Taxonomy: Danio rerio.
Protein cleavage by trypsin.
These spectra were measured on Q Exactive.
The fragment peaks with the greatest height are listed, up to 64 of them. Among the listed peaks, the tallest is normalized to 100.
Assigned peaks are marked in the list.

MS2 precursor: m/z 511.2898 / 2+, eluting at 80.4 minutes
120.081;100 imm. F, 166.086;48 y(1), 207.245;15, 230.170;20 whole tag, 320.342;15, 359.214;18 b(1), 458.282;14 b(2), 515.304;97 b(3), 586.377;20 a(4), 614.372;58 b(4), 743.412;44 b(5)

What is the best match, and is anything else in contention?
[+229.1629]-EVGVELF 0.99

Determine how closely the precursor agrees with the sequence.
Calculated m/z 511.2920 implies an error of -4.3 ppm.

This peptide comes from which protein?
glutathione transferase (gstt1a, E7EZ94), residues 201 to 207.

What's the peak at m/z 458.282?
mz=458.282; ion=b(2); description=the first 2 residues (EV), charge 1+